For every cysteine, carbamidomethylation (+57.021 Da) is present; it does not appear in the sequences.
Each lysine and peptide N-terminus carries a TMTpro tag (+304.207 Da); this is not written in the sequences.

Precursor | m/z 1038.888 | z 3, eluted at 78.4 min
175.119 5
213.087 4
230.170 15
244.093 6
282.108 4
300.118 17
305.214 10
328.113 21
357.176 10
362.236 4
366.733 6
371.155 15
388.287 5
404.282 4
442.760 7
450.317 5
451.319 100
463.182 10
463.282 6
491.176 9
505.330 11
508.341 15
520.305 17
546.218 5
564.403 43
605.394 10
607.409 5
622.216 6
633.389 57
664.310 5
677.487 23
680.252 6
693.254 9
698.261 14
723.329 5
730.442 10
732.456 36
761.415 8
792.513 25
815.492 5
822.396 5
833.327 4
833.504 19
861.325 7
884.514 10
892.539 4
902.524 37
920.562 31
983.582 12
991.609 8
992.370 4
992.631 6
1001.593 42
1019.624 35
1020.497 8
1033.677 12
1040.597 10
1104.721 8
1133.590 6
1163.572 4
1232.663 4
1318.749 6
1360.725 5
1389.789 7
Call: GTGIVTSVPSDAPDDYMALQDLIK - firm
Formula: C125[13C]14H226N28[15N]4O45S
Theoretical neutral mass: 3113.6452 Da
Bonds covered: 10 of 23
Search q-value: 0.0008
Observed mass: 3113.642 Da
What each peak is:
213.09	int PD
244.09	int QD
282.11	int PSD-H2O
300.12	int PSD
305.21	tag ion
328.11	int PDD
357.18	int LQD
362.24	b1
371.16	int PSDA
451.32	y1
463.28	b2
491.18	int PDDY
520.31	b3
564.40	y2
605.39	a4
622.22	int PDDYM
633.39	b4
677.49	y3
693.25	int PDDYMA
732.46	b5
792.51	y4
815.49	b6-H2O
833.50	b6
902.52	b7-H2O
1001.59	b8-H2O

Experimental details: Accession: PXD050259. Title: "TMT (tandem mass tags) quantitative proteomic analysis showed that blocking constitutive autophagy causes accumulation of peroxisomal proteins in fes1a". Sample organism: Arabidopsis thaliana. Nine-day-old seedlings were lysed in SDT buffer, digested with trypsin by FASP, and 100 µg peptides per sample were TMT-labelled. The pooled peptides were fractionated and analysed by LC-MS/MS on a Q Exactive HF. The sample: material: seedlings; medium: MS solid medium. Peptides were generated by digestion with trypsin. How were the spectra acquired? On Q Exactive HF, using HCD.